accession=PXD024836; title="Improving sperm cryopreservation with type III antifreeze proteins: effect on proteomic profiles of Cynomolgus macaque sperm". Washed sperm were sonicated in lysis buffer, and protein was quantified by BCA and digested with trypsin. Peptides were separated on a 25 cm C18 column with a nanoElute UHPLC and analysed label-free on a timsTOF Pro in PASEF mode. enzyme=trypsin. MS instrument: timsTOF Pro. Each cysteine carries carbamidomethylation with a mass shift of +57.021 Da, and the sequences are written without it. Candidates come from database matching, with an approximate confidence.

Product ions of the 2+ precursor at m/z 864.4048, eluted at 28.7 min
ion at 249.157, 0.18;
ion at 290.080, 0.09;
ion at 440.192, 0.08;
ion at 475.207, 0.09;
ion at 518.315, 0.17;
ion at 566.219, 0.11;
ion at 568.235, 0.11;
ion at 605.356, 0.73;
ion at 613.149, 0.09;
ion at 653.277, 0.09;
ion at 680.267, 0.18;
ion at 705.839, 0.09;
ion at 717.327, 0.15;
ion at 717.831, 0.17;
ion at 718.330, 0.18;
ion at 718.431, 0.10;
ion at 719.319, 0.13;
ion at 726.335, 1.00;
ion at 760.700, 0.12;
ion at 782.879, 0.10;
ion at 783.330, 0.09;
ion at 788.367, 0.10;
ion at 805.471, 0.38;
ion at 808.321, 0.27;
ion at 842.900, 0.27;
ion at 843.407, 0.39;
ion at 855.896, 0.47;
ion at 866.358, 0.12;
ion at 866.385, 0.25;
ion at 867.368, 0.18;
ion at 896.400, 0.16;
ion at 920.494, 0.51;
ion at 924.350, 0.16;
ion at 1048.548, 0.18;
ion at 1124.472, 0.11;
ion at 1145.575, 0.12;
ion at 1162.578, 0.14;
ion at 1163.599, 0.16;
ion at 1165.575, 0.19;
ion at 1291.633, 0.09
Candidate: YICENQDSISSK(carb)LK (probable, 85%)
Formula: C72H118N20O27S | Monoisotopic mass: 1726.8196 Da | Intensity explained: 62% | Backbone bonds with an ion: 9 of 13 | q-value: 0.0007 | Measured neutral mass: 1726.795 Da | Order taken from the database: S10-K14
Assigned peaks:
ion at 249.157, 0.18 a2;
ion at 290.080, 0.09 CE internal;
ion at 440.192, 0.08 unknown;
ion at 475.207, 0.09 unknown;
ion at 518.315, 0.17 unknown;
ion at 566.219, 0.11 b4;
ion at 568.235, 0.11 unknown;
ion at 605.356, 0.73 y5;
ion at 613.149, 0.09 unknown;
ion at 653.277, 0.09 unknown;
ion at 680.267, 0.18 b5;
ion at 705.839, 0.09 unknown;
ion at 717.327, 0.15 y12-H2O^2;
ion at 717.831, 0.17 y12-NH3^2;
ion at 718.330, 0.18 y12-NH3^2 iso1;
ion at 718.431, 0.10 y6;
ion at 719.319, 0.13 unknown;
ion at 726.335, 1.00 y12^2;
ion at 760.700, 0.12 unknown;
ion at 782.879, 0.10 y13^2;
ion at 783.330, 0.09 unknown;
ion at 788.367, 0.10 unknown;
ion at 805.471, 0.38 y7;
ion at 808.321, 0.27 b6;
ion at 842.900, 0.27 unknown;
ion at 843.407, 0.39 unknown;
ion at 855.896, 0.47 precursor-NH3^2;
ion at 866.358, 0.12 unknown;
ion at 866.385, 0.25 unknown;
ion at 867.368, 0.18 unknown;
ion at 896.400, 0.16 unknown;
ion at 920.494, 0.51 y8;
ion at 924.350, 0.16 unknown;
ion at 1048.548, 0.18 y9;
ion at 1124.472, 0.11 unknown;
ion at 1145.575, 0.12 y10-NH3;
ion at 1162.578, 0.14 y10;
ion at 1163.599, 0.16 unknown;
ion at 1165.575, 0.19 unknown;
ion at 1291.633, 0.09 y11